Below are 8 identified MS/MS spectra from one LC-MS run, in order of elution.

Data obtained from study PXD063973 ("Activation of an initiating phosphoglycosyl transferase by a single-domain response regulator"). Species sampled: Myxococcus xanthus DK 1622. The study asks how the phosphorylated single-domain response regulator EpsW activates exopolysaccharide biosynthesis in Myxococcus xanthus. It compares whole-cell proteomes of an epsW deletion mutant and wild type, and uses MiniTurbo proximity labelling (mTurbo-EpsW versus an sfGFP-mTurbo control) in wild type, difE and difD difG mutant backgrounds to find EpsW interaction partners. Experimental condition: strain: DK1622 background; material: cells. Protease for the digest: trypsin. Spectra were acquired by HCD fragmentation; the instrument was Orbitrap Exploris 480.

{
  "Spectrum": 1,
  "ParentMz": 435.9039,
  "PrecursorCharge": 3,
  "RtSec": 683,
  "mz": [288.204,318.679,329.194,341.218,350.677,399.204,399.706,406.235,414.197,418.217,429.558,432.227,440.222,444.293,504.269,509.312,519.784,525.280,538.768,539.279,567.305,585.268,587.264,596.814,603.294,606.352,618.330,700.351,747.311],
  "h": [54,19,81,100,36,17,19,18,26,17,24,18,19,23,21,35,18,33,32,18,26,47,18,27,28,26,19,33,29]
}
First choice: LM[Oxidation]GREPPPAPPK [0.90]
What each peak is: 341.218 (y3), 509.312 (y5), 596.814 (y11++), 603.294 (b5), 700.351 (b6), 350.677 (b6++), 399.204 (b7++)

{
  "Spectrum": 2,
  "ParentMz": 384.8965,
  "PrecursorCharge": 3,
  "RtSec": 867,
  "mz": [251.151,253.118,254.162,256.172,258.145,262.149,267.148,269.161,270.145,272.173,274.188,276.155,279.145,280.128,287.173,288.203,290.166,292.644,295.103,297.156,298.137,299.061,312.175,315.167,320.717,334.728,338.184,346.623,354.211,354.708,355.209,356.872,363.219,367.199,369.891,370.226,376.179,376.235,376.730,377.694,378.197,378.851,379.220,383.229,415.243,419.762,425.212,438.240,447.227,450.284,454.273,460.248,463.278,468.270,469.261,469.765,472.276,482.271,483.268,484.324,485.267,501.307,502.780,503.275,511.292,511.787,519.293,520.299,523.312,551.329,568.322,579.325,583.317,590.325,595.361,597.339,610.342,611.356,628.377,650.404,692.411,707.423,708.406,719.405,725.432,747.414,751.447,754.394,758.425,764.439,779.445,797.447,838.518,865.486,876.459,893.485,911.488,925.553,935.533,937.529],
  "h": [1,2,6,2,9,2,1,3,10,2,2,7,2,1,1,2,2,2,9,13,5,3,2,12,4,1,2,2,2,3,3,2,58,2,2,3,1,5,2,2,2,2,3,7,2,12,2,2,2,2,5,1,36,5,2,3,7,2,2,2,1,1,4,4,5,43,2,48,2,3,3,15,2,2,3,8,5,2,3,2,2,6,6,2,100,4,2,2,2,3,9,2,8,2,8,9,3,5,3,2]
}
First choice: LNSLPRPVEK [0.99]
What each peak is: 276.155 (y2), 472.276 (y4), 628.377 (y5), 725.432 (y6), 363.219 (y6++), 838.518 (y7), 419.762 (y7++), 925.553 (y8), 463.278 (y8++), 520.299 (y9++), 315.167 (b3), 258.145 (y2-H2O), 611.356 (y5-NH3), 707.423 (y6-H2O), 708.406 (y6-NH3), 354.211 (y6-H2O++), 354.708 (y6-NH3++), 511.292 (y9-H2O++), 511.787 (y9-NH3++), 297.156 (b3-H2O), 298.137 (b3-NH3), 287.173 (a3), 379.220 (prec-NH3+++), 254.162 (internal-PR), 450.284 (internal-PRPV), 482.271 (internal-RPVE), 579.325 (internal-PRPVE)

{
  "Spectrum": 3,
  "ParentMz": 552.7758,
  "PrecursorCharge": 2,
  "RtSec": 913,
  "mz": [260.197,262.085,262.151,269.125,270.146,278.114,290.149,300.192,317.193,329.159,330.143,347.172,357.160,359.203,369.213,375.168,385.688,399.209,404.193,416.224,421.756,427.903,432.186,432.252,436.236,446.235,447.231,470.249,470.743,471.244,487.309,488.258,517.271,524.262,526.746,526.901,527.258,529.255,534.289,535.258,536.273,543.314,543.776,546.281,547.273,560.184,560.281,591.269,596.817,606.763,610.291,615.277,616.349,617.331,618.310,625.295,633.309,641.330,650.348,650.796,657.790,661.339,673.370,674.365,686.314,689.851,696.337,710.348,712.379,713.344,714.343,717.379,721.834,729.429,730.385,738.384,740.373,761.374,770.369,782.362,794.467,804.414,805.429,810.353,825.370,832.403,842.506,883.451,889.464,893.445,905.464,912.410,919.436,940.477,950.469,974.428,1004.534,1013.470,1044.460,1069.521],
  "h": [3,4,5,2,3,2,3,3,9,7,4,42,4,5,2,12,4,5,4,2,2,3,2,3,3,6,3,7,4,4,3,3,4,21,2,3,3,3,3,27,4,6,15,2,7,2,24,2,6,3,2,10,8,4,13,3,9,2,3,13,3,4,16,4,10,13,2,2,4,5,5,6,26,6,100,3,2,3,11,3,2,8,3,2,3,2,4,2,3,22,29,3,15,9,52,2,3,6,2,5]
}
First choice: GPGYGLNEAAR [0.99]
What each peak is: 317.193 (y3), 446.235 (y4), 560.281 (y5), 673.370 (y6), 730.385 (y7), 893.445 (y8), 447.231 (y8++), 950.469 (y9), 524.262 (y10++), 375.168 (b4), 432.186 (b5), 712.379 (y7-H2O), 713.344 (y7-NH3), 357.160 (b4-H2O), 527.258 (b6-H2O), 912.410 (b10-H2O), 347.172 (a4), 404.193 (a5), 543.776 (prec-H2O++), 278.114 (internal-GYG)
Likely also present: IVAAAC[Carbamidomethyl]EGLHYAHSR, charge 3, m/z 552.28; its peaks: 262.151 (y2), 399.209 (y3), 470.249 (y4), 633.309 (y5), 770.369 (y6), 883.451 (y7), 940.477 (y8), 1069.521 (y9)

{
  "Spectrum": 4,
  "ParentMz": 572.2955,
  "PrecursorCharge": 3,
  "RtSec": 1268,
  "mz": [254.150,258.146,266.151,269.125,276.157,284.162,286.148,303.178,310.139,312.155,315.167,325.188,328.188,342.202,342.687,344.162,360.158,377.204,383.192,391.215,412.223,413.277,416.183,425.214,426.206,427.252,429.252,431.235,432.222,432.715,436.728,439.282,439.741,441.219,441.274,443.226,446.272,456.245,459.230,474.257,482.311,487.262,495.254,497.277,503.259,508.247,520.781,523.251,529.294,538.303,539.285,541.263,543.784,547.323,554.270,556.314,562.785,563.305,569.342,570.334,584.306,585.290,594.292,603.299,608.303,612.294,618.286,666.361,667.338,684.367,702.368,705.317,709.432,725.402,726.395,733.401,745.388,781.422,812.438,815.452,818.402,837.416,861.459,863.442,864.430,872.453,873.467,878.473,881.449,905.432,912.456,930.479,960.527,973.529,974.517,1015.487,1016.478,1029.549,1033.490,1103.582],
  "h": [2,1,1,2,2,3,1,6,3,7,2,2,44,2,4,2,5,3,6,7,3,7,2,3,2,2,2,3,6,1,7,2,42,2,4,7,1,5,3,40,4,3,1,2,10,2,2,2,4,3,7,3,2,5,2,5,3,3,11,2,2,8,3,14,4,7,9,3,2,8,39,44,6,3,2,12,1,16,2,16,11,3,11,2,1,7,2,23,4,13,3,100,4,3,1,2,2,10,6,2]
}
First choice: TGAPVDAPQPPDSPPIR [0.90]
What each peak is: 482.311 (y4), 569.342 (y5), 684.367 (y6), 342.687 (y6++), 781.422 (y7), 391.215 (y7++), 878.473 (y8), 439.741 (y8++), 1103.582 (y10), 541.263 (b6), 612.294 (b7), 837.416 (b9), 666.361 (y6-H2O), 667.338 (y6-NH3), 495.254 (y9-NH3++), 543.784 (y10-NH3++), 523.251 (b6-H2O), 594.292 (b7-H2O), 584.306 (a7), 310.139 (internal-PPD), 312.155 (internal-PVD), 325.188 (internal-GAPV), 383.192 (internal-APVD), 608.303 (internal-PVDAPQ)
Likely also present: LVDIVEPTEK, charge 2, m/z 571.82; its peaks: 276.157 (y2), 328.188 (b3), 377.204 (y3), 441.274 (b4), 474.257 (y4), 603.299 (y5), 702.368 (y6), 815.452 (y7), 930.479 (y8), 1029.549 (y9)

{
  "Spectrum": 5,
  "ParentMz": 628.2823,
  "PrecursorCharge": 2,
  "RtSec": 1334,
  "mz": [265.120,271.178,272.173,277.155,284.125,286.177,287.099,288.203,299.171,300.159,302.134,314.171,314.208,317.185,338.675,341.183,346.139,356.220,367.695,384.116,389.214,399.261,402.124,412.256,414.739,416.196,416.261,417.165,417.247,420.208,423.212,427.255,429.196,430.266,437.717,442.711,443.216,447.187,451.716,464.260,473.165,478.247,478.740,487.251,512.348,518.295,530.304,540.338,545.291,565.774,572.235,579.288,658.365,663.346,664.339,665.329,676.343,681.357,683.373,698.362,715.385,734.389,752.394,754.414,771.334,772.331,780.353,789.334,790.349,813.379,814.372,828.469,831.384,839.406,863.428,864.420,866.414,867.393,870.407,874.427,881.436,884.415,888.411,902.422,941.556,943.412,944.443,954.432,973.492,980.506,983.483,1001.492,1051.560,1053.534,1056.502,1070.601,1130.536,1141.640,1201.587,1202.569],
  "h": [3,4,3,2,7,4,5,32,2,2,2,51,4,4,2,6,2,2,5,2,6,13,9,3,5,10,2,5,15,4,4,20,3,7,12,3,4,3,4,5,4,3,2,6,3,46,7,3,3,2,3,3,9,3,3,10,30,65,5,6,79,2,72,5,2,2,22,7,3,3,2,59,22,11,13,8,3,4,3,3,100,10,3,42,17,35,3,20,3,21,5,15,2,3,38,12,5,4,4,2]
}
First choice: DSVDYPDFAAR [0.90]
What each peak is: 464.260 (y4), 579.288 (y5), 676.343 (y6), 338.675 (y6++), 839.406 (y7), 420.208 (y7++), 954.432 (y8), 302.134 (b3), 417.165 (b4), 284.125 (b3-H2O)
Likely also present: LAEIIGQNQLR, charge 2, m/z 627.86; its peaks: 288.203 (y2), 314.171 (b3), 416.261 (y3), 427.255 (b4), 530.304 (y4), 540.338 (b5), 658.365 (y5), 715.385 (y6), 828.469 (y7), 941.556 (y8), 1070.601 (y9), 1141.640 (y10)

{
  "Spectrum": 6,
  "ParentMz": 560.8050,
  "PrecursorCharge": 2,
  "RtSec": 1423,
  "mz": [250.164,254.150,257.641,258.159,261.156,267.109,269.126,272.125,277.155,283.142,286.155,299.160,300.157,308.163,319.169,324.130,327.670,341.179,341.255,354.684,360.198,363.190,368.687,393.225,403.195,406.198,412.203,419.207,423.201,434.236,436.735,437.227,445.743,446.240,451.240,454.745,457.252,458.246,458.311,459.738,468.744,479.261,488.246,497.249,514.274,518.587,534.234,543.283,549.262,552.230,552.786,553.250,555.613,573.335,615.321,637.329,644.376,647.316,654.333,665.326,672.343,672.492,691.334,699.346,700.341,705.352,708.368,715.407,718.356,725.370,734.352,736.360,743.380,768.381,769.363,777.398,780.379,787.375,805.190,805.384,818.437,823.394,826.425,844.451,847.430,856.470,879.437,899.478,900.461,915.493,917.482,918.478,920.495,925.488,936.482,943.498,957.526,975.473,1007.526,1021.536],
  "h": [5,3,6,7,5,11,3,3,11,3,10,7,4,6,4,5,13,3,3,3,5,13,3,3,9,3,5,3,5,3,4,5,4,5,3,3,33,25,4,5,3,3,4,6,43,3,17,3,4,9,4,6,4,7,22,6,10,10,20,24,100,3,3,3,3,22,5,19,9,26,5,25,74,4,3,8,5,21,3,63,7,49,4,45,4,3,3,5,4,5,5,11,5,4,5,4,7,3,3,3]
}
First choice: YLEAADALVR [0.90]
What each peak is: 458.311 (y4), 573.335 (y5), 644.376 (y6), 715.407 (y7), 844.451 (y8), 957.526 (y9), 277.155 (b2), 406.198 (b3), 847.430 (b8), 826.425 (y8-H2O)
Likely also present: EHGLDLASIAGTGPQGR, charge 3, m/z 560.29; its peaks: 267.109 (b2), 324.130 (b3), 360.198 (y3), 457.252 (y4), 514.274 (y5), 615.321 (y6), 665.326 (b6), 672.343 (y7), 736.360 (b7), 743.380 (y8), 823.394 (b8), 856.470 (y9), 936.482 (b9), 943.498 (y10)

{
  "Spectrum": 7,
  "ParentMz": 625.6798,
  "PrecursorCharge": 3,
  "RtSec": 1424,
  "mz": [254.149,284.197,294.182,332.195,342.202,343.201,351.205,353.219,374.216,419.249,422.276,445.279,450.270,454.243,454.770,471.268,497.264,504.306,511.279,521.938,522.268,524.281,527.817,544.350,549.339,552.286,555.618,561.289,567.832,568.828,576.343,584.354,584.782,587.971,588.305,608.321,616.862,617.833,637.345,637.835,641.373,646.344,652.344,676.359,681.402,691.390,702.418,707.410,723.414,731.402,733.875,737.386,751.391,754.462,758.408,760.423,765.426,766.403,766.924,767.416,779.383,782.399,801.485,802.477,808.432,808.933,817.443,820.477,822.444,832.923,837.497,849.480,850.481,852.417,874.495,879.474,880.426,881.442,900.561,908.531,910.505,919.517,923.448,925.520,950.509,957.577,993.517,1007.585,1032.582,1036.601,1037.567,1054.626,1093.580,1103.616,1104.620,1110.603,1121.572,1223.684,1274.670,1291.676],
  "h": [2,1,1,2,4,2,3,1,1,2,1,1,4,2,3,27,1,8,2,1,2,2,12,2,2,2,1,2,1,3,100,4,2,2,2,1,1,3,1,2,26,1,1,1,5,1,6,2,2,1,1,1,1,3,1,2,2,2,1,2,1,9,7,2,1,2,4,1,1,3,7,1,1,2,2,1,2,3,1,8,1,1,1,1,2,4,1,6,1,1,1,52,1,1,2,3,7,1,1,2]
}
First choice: GALTATHLGGAGNLGLPQAR [0.99]
What each peak is: 374.216 (y3), 471.268 (y4), 584.354 (y5), 641.373 (y6), 754.462 (y7), 925.520 (y9), 1110.603 (y12), 1223.684 (y13), 731.402 (y15++), 766.924 (y16++), 817.443 (y17++), 343.201 (b4), 652.344 (b7), 765.426 (b8), 822.444 (b9), 879.474 (b10), 950.509 (b11), 1121.572 (b13), 561.289 (b13++), 617.833 (b14++), 1291.676 (b15), 646.344 (b15++), 454.243 (y4-NH3), 1093.580 (y12-NH3), 758.408 (y16-NH3++), 808.432 (y17-H2O++), 808.933 (y17-NH3++), 552.286 (b13-H2O++), 637.345 (b15-H2O++), 637.835 (b15-NH3++), 284.197 (internal-LGL)
Likely also present: VPPGVVGTVINAK, charge 2, m/z 625.88; its peaks: 294.182 (b3), 332.195 (y3), 351.205 (b4), 445.279 (y4), 450.270 (b5), 544.350 (y5), 549.339 (b6), 702.418 (y7), 707.410 (b8), 801.485 (y8), 957.577 (y10), 1054.626 (y11)

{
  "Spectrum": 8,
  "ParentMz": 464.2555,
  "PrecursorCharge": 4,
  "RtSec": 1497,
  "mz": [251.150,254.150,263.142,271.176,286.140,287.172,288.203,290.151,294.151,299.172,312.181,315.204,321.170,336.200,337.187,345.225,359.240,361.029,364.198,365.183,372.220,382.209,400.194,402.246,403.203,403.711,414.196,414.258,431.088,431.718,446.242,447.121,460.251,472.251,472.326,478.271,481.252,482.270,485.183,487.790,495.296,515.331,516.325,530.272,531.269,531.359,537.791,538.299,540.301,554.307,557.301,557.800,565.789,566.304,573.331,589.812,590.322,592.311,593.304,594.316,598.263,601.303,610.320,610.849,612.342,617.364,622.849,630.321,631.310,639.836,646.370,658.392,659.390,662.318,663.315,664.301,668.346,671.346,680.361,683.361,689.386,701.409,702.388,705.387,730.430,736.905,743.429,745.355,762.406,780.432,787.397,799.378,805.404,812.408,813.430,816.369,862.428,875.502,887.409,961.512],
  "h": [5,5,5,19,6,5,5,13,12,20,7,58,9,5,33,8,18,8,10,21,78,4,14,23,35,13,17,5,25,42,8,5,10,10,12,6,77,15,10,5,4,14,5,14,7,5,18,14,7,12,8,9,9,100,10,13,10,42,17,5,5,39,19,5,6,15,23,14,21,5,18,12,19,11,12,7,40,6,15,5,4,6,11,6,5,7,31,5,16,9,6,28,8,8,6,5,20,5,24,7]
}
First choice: QPGVLDLGIVGHGEGIHR [0.99]
What each peak is: 312.181 (y2), 668.346 (y6), 805.404 (y7), 403.203 (y7++), 862.428 (y8), 431.718 (y8++), 961.512 (y9), 481.252 (y9++), 321.170 (y9+++), 537.791 (y10++), 566.304 (y11++), 622.849 (y12++), 680.361 (y13++), 736.905 (y14++), 382.209 (b4), 495.296 (b5), 610.320 (b6), 780.432 (b8), 787.397 (y7-H2O), 472.251 (y9-H2O++), 557.301 (y11-H2O++), 557.800 (y11-NH3++), 671.346 (y13-H2O++), 364.198 (b4-H2O), 365.183 (b4-NH3), 478.271 (b5-NH3), 592.311 (b6-H2O), 593.304 (b6-NH3), 705.387 (b7-H2O), 762.406 (b8-H2O), 875.502 (b9-H2O), 254.150 (internal-PGV), 286.140 (internal-DLG)